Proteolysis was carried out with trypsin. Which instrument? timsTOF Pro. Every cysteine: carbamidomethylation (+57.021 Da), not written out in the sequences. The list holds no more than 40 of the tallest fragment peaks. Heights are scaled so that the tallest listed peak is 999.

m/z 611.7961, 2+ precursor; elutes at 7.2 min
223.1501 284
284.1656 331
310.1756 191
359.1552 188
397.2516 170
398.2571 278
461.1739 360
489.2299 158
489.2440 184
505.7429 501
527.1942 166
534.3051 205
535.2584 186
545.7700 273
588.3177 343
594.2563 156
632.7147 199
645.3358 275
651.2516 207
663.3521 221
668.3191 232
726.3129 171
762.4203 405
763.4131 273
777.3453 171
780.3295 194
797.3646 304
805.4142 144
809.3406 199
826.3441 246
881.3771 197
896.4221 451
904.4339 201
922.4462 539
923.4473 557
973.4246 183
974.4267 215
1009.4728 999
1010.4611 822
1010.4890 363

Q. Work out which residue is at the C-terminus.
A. Lysine (K).

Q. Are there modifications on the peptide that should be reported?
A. No.

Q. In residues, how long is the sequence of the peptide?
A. 11 amino acid residues.

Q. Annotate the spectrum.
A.
- y2 +HK, 284.1656
- y3 +L, 397.2516
- y4 +H, 534.3051
- y5 +E, 663.3521
- y6 +V, 762.4203
- y7 +C, 922.4462
- y8 +S, 1009.4728
- b5, 461.1739
- b8 +VEH, 826.3441
- y5-18, 645.3358
- y7-18, 904.4339
- y9-18^2, 545.7700
- y7 13C, 923.4473

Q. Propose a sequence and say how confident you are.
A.
- GGVSCVEHLHK (99%)

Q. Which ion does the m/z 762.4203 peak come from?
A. The peak at m/z 762.4203 is assigned to y6, which represents the last 6 residues (VEHLHK), charge 1+.

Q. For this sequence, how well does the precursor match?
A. Since the calculated m/z is 611.8035, the error works out to -12.1 ppm.